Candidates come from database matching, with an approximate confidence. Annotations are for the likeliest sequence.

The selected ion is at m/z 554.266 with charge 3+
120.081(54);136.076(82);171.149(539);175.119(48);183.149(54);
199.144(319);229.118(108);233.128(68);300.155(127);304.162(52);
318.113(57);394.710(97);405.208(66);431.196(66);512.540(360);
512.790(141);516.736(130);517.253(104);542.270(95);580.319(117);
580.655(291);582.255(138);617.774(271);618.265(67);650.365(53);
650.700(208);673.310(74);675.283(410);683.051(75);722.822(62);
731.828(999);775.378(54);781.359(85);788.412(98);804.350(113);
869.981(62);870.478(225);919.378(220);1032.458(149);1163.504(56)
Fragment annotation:
m/z 171.149: a2+
m/z 175.119: y1+
m/z 199.144: b2+
m/z 229.118: internal ID
m/z 300.155: internal IDA
m/z 304.162: y2+
m/z 318.113: internal DAM
m/z 405.208: y3+
m/z 431.196: internal IDAM
m/z 516.736: y8++
m/z 542.270: y4+
m/z 582.255: y9++
m/z 617.774: y10++
m/z 673.310: y5+
m/z 675.283: y11++
m/z 722.822: y12-H2O++
m/z 731.828: y12++
m/z 781.359: y13++
m/z 804.350: y6+
m/z 919.378: y7+
m/z 1032.458: y8+
m/z 1163.504: y9+
Top hit: VVIDAMLDMMHTER
Reliability: high
Formula: C69H117N19O22S3 | Calculated mass: 1659.7783 Da | Matched intensity: 65% | Bonds covered: 13 of 13 | Source protein: Receptor-type tyrosine-protein phosphatase alpha (PTPRA, P18433) | Protein positions: 453-466 | Taxon: Homo sapiens | Observed mass: 1659.776 Da | Order not fixed by the main ion series: none

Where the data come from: Biological source: Homo sapiens. Fragmentation used: HCD.